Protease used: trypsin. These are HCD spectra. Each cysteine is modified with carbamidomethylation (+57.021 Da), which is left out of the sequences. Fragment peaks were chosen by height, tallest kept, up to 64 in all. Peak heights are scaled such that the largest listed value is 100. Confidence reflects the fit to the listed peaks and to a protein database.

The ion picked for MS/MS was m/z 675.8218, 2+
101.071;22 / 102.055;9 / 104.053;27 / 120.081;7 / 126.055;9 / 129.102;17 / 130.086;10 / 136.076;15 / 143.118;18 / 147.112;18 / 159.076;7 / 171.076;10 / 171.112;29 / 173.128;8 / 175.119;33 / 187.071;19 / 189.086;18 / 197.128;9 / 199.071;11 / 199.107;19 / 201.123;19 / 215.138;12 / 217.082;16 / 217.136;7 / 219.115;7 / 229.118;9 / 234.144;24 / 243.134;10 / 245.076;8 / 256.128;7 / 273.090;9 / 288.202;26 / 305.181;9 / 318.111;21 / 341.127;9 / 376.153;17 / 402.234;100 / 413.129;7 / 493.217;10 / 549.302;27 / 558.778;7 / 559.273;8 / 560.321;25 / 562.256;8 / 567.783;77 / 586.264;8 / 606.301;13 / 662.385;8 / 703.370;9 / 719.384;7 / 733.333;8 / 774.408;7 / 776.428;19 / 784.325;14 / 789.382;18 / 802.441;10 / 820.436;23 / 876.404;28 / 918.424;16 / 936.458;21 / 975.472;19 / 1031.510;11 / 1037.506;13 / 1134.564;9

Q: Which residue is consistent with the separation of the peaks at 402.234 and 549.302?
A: The match is phenylalanine (F): gap 147.068, residue mass 147.068.

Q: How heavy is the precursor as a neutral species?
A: Result 1349.629 Da; calc: (m/z − 1.00728) × 2.

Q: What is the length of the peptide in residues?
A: Number of residues: 12.

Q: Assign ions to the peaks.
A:
147.112  y(1) +K
234.144  y(2) +S
305.181  y(3) +A
402.234  y(4) +P
549.302  y(5) +F
662.385  y(6) +L
776.428  y(7) +N
936.458  y(8) +C
1037.506  y(9) +T
1134.564  y(10) +P
567.783  y(10)(2+)
217.082  b(2) +ES
129.102  y(1)-H2O
130.086  y(1)-NH3
558.778  y(10)-H2O(2+)
559.273  y(10)-NH3(2+)
199.071  b(2)-H2O
784.325  b(7)-H2O
102.055  a(1)
189.086  a(2)
159.076  int AS
171.112  int PT-CO
199.107  int PT
256.128  int PAS
586.264  int PTCNL
733.333  int PTCNLF
120.081  imm. F

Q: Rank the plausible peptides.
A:
1. ESPTCNLFPASK, 99%

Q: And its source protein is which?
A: Proline/serine-rich coiled-coil protein 1 (PSRC1, Q6PGN9), residues 174 to 185.

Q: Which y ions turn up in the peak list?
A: y1, y2, y3, y4, y5, y6, y7, y8, y9 and y10.